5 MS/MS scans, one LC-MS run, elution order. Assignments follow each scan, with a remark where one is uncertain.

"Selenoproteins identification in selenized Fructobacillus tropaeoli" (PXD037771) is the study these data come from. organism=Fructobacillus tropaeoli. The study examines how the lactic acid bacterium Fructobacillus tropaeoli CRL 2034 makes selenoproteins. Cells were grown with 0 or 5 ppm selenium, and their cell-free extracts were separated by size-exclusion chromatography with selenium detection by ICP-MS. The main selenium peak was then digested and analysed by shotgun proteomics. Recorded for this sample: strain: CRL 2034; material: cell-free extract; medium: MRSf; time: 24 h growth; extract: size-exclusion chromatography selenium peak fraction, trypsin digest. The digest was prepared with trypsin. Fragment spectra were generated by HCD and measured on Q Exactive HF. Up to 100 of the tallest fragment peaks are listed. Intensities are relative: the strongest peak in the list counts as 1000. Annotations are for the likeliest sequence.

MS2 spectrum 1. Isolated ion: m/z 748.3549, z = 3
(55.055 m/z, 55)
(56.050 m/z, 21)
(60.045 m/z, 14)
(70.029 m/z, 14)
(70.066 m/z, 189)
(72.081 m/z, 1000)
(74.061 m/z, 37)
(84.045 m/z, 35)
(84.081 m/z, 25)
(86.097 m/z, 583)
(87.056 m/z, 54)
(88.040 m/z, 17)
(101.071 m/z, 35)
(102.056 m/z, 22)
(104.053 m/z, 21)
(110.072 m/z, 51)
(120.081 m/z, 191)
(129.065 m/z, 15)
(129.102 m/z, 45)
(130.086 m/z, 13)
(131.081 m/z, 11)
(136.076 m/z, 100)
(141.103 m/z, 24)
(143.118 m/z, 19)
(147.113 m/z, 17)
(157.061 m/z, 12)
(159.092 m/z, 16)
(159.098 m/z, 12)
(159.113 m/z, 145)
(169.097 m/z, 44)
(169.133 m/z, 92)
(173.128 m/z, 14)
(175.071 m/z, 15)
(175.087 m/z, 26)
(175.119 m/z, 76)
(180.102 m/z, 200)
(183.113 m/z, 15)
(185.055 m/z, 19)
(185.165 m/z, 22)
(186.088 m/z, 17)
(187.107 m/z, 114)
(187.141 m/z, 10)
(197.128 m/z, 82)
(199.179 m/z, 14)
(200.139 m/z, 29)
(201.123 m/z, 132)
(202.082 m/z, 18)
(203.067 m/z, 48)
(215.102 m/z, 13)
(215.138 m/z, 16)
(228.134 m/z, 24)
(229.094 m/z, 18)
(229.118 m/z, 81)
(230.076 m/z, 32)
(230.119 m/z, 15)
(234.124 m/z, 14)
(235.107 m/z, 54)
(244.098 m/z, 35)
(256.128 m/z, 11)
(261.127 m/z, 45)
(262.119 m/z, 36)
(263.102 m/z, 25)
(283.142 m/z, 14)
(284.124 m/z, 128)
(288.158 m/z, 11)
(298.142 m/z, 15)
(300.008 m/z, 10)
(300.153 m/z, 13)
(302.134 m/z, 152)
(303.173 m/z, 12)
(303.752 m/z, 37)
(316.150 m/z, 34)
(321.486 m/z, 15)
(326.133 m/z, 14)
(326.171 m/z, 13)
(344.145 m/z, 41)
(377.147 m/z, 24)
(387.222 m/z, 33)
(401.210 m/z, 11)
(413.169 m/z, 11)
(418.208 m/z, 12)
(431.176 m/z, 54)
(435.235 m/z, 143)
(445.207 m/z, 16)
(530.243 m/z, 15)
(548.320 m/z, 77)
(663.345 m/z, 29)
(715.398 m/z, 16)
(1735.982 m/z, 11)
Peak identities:
| m/z | ion |
|---|---|
| 175.119 | y1 +R |
| 435.235 | y3 +PY |
| 548.320 | y4 +L |
| 663.345 | y5 +D |
| 187.107 | b2 +VS |
| 302.134 | b3 +D |
| 530.243 | b5 +LD |
| 418.208 | y3-NH3 |
| 169.097 | b2-H2O |
| 284.124 | b3-H2O |
| 159.113 | a2 |
| 175.071 | internal-SD-CO |
| 185.055 | internal-SD-H2O |
| 200.139 | internal-NL-CO |
| 201.123 | internal-DL-CO |
| 203.067 | internal-SD |
| 228.134 | internal-NL |
| 229.094 | internal-NN |
| 229.118 | internal-DL |
| 234.124 | internal-FN-CO |
| 235.107 | internal-DF-CO |
| 262.119 | internal-FN |
| 263.102 | internal-DF |
| 316.150 | internal-SDL |
| 326.171 | internal-DLP |
| 344.145 | internal-DLD |
| 377.147 | internal-DFN |
| 431.176 | internal-SDLD |
| 60.045 | immonium S |
| 70.066 | immonium P |
| 72.081 | immonium V |
| 86.097 | immonium L/I |
| 87.056 | immonium N |
| 88.040 | immonium D |
| 110.072 | immonium H |
| 120.081 | immonium F |
| 136.076 | immonium Y |
Peptide call: VSDLDFNNLGFGYHDLPYR selected as M+1
Match confidence: 0.35
Not ruled out: VSDLDFNN(+0.98)LGFGYHDLPYR, 0.25; VSDLDFN(+0.98)NLGFGYHDLPYR, 0.25
The extra dalton could be deamidation or an isotope peak.
Protein's organism: Fructobacillus tropaeoli
Observed mass: 2242.043 Da (M+1 peak)

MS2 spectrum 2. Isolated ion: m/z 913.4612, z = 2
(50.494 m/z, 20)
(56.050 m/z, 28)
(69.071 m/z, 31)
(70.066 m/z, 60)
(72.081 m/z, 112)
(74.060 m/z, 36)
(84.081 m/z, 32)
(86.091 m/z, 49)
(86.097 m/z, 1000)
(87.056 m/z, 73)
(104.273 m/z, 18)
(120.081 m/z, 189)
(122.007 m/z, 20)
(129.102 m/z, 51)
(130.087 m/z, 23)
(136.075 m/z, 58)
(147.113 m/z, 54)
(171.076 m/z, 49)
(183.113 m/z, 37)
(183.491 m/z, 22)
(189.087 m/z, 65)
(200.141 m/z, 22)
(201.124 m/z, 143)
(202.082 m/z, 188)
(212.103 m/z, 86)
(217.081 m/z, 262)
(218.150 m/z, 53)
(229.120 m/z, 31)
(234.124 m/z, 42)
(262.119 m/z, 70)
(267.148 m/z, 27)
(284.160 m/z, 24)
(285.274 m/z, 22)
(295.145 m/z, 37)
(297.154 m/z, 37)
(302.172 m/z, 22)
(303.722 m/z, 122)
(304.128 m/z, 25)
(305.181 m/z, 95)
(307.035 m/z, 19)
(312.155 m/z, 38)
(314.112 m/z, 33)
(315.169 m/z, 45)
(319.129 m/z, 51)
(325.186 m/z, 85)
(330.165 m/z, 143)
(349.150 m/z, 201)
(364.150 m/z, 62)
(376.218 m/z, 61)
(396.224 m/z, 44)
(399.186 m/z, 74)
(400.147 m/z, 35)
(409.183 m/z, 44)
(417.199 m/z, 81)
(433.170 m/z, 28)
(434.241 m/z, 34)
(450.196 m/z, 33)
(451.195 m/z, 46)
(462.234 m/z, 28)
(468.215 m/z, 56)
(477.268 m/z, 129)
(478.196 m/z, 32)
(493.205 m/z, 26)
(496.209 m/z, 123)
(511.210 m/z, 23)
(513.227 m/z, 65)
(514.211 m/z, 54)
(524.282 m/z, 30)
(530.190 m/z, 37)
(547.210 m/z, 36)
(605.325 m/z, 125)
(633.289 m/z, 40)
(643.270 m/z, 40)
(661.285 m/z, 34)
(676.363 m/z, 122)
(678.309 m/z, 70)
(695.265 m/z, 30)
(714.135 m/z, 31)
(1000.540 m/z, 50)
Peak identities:
| m/z | ion |
|---|---|
| 147.113 | y1 +K |
| 218.150 | y2 +A |
| 305.181 | y3 +S |
| 376.218 | y4 +A |
| 477.268 | y5 +T |
| 605.325 | y7 +GA |
| 676.363 | y8 +A |
| 1000.540 | y11 +PNI |
| 217.081 | b2 +TD |
| 330.165 | b3 +I |
| 417.199 | b4 +S |
| 678.309 | b6 +NF |
| 129.102 | y1-H2O |
| 130.087 | y1-NH3 |
| 200.141 | y2-H2O |
| 201.124 | y2-NH3 |
| 312.155 | b3-H2O |
| 399.186 | b4-H2O |
| 513.227 | b5-H2O |
| 514.211 | b5-NH3 |
| 661.285 | b6-NH3 |
| 74.060 | a1 |
| 189.087 | a2 |
| 302.172 | a3 |
| 202.082 | internal-SN |
| 212.103 | internal-PN |
| 229.120 | internal-DI |
| 234.124 | internal-NF-CO |
| 262.119 | internal-NF |
| 267.148 | internal-FF-CO |
| 295.145 | internal-FF |
| 297.154 | internal-ISN-H2O |
| 315.169 | internal-ISN |
| 325.186 | internal-PNI |
| 349.150 | internal-SNF |
| 396.224 | internal-PNIA |
| 462.234 | internal-ISNF |
| 524.282 | internal-PNIAGA |
| 70.066 | immonium P |
| 84.081 | immonium K-NH3 |
| 86.097 | immonium L/I |
| 87.056 | immonium N |
| 120.081 | immonium F |
Peptide call: TDISNFFPNIAGATASAK selected as M+1
Match confidence: 0.99
Not ruled out: n/a
Chemical formula: C81H125N21O27
Monoisotopic mass: 1823.9054 Da
Observed mass: 1824.908 Da (M+1 peak)
Order taken from the database: T1-D2, N5-F6, P8-I10, G12-A13

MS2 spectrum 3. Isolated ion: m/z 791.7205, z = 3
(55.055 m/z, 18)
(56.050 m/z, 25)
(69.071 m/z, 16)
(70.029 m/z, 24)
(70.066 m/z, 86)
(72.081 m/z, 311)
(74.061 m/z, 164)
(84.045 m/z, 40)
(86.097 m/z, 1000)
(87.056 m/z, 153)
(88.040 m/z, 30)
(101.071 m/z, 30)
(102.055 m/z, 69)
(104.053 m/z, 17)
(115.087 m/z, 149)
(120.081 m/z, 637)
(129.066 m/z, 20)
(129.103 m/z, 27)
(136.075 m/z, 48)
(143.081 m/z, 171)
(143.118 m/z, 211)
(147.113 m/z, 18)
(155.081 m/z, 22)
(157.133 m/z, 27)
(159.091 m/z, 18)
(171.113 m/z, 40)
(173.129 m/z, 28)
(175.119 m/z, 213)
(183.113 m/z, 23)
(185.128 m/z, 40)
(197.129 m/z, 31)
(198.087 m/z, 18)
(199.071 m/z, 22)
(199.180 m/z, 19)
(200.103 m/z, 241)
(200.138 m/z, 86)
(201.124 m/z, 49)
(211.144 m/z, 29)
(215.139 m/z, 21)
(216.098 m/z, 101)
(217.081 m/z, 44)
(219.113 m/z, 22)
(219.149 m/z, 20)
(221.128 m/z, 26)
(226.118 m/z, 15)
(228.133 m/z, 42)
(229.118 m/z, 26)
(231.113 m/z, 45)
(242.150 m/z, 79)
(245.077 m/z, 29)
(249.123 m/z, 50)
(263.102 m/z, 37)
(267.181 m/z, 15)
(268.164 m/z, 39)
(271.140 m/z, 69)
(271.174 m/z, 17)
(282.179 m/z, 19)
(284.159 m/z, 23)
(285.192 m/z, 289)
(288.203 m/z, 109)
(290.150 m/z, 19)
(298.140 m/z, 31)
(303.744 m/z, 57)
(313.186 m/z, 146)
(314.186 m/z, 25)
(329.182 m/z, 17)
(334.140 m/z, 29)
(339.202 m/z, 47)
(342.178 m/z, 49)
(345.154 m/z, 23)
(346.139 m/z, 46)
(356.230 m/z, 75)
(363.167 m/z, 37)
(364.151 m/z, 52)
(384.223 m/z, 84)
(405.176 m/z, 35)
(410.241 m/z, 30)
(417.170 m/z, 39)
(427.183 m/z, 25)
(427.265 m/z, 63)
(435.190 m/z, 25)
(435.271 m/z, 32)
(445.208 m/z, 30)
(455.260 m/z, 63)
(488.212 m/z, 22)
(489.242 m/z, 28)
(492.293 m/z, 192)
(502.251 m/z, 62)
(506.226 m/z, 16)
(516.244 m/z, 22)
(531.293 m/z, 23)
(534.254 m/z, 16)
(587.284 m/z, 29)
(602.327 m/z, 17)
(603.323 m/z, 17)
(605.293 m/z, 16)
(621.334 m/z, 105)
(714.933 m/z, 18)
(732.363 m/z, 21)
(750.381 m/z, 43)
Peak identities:
| m/z | ion |
|---|---|
| 175.119 | y1 +R |
| 288.203 | y2 +I |
| 435.271 | y3 +F |
| 492.293 | y4 +G |
| 621.334 | y5 +E |
| 750.381 | y6 +E |
| 143.081 | b2 +AA |
| 200.103 | b3 +G |
| 313.186 | b4 +I |
| 384.223 | b5 +A |
| 455.260 | b6 +A |
| 602.327 | b7 +F |
| 271.174 | y2-NH3 |
| 603.323 | y5-H2O |
| 732.363 | y6-H2O |
| 115.087 | a2 |
| 285.192 | a4 |
| 356.230 | a5 |
| 427.265 | a6 |
| 101.071 | internal-AG-CO |
| 129.066 | internal-AG |
| 143.118 | internal-GI-CO |
| 157.133 | internal-IA-CO |
| 171.113 | internal-GI |
| 173.129 | internal-TV-CO |
| 183.113 | internal-TV-H2O |
| 185.128 | internal-IA |
| 198.087 | internal-TN-H2O |
| 199.071 | internal-DT-H2O |
| 200.138 | internal-NL-CO |
| 201.124 | internal-TV |
| 216.098 | internal-TN |
| 217.081 | internal-DT |
| 219.113 | internal-AF |
| 221.128 | internal-FT-CO |
| 228.133 | internal-NL |
| 229.118 | internal-LD |
| 231.113 | internal-FT-H2O |
| 242.150 | internal-AGI |
| 245.077 | internal-DE |
| 249.123 | internal-FT |
| 263.102 | internal-FD |
| 290.150 | internal-AAF |
| 329.182 | internal-TNL |
| 334.140 | internal-AFD |
| 345.154 | internal-FTN-H2O |
| 346.139 | internal-FDT-H2O |
| 363.167 | internal-FTN |
| 364.151 | internal-FDT |
| 405.176 | internal-AAFD |
| 435.190 | internal-AFDT |
| 72.081 | immonium V |
| 74.061 | immonium T |
| 84.045 | immonium E-H2O |
| 86.097 | immonium L/I |
| 87.056 | immonium N |
| 88.040 | immonium D |
| 102.055 | immonium E |
| 120.081 | immonium F |
Peptide call: AAGIAAFDTVFTNLDDEEGFIR selected as M+1
Match confidence: 0.98
Not ruled out: n/a
Chemical formula: C106H158N26O36
Monoisotopic mass: 2371.1332 Da
Protein's organism: Fructobacillus tropaeoli
Observed mass: 2372.140 Da (M+1 peak)
Order taken from the database: D8-D16

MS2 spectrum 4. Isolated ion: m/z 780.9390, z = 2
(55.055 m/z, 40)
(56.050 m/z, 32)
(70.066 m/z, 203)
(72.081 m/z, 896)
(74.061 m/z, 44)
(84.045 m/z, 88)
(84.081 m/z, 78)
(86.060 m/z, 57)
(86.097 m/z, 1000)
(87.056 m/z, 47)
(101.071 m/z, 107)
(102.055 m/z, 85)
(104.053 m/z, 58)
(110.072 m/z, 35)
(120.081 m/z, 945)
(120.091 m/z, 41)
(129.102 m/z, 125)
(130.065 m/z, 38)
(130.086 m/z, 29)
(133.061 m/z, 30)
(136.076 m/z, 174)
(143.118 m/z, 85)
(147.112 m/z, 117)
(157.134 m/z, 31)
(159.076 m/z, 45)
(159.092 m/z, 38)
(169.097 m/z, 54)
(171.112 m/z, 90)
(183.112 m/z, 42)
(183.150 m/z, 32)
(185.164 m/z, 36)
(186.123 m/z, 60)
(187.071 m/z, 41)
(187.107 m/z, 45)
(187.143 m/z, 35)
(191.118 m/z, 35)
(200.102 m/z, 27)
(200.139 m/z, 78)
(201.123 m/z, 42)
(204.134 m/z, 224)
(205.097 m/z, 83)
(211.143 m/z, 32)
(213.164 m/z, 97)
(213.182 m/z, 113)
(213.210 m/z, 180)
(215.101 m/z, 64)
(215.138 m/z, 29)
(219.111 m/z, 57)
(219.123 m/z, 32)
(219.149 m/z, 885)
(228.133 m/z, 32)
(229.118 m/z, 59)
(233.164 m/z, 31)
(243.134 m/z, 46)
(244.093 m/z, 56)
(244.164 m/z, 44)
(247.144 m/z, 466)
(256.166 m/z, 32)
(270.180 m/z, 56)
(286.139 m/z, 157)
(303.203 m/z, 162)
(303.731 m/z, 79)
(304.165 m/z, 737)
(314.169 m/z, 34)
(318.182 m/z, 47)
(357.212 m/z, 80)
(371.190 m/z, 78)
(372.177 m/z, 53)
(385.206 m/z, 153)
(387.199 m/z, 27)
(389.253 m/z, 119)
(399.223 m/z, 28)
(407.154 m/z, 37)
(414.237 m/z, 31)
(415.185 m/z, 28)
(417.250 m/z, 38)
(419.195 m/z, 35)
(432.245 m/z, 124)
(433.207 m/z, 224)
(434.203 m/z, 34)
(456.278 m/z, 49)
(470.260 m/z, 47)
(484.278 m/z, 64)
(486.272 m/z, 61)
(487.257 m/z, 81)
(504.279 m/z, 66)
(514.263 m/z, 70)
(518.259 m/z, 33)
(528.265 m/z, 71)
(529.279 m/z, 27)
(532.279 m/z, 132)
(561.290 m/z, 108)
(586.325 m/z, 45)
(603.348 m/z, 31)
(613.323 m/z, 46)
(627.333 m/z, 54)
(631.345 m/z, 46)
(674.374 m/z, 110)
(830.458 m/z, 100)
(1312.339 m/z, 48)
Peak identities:
| m/z | ion |
|---|---|
| 147.112 | y1 +K |
| 204.134 | y2 +G |
| 303.203 | y3 +V |
| 432.245 | y4 +E |
| 561.290 | y5 +E |
| 674.374 | y6 +I |
| 830.458 | y8 +GV |
| 247.144 | b2 +VF |
| 304.165 | b3 +G |
| 417.250 | b4 +L |
| 532.279 | b5 +D |
| 631.345 | b6 +V |
| 129.102 | y1-H2O |
| 130.086 | y1-NH3 |
| 186.123 | y2-H2O |
| 187.107 | y2-NH3 |
| 414.237 | y4-H2O |
| 514.263 | b5-H2O |
| 219.149 | a2 |
| 389.253 | a4 |
| 504.279 | a5 |
| 603.348 | a6 |
| 143.118 | internal-GL-CO |
| 171.112 | internal-GL |
| 201.123 | internal-LD-CO |
| 205.097 | internal-FG |
| 215.101 | internal-DV |
| 215.138 | internal-IE-CO |
| 229.118 | internal-LD |
| 243.134 | internal-IE |
| 256.166 | internal-VVG |
| 270.180 | internal-GVI |
| 286.139 | internal-GLD |
| 314.169 | internal-DVV |
| 318.182 | internal-FGL |
| 371.190 | internal-DVVG |
| 372.177 | internal-IEE |
| 385.206 | internal-GLDV |
| 399.223 | internal-GVIE |
| 415.185 | internal-EEVG |
| 433.207 | internal-FGLD |
| 72.081 | immonium V |
| 84.045 | immonium E-H2O |
| 84.081 | immonium K-NH3 |
| 86.097 | immonium L/I |
| 102.055 | immonium E |
| 120.081 | immonium F |
Peptide call: VFGLDVVGVIEEVGK selected as M+1
Match confidence: 0.99
Not ruled out: n/a
Chemical formula: C72H118N16O22
Monoisotopic mass: 1558.8607 Da
Observed mass: 1559.863 Da (M+1 peak)
Order taken from the database: V1-F2, G8-V9

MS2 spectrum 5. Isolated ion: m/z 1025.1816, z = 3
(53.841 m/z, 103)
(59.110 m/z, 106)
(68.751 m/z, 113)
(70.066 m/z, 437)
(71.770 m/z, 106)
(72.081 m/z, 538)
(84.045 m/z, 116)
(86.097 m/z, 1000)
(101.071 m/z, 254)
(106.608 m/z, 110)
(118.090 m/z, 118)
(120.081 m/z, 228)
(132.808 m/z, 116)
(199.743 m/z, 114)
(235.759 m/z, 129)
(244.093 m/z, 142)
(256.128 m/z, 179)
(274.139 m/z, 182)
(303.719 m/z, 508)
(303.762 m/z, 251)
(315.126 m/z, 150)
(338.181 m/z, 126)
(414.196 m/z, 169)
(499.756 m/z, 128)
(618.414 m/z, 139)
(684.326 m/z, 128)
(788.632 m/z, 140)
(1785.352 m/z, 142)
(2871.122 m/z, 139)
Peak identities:
| m/z | ion |
|---|---|
| 338.181 | y2 +YR |
| 684.326 | y6 |
| 414.196 | b4 |
| 244.093 | internal-NE |
| 70.066 | immonium P |
| 72.081 | immonium V |
| 84.045 | immonium E-H2O |
| 86.097 | immonium L/I |
| 101.071 | immonium Q |
| 120.081 | immonium F |
Peptide call: ADINEAVTVQSPTDTLALTFQATGSTTYR selected as M+2
Match confidence: 0.45
Not ruled out: n/a
Observed mass: 3072.523 Da (M+2 peak)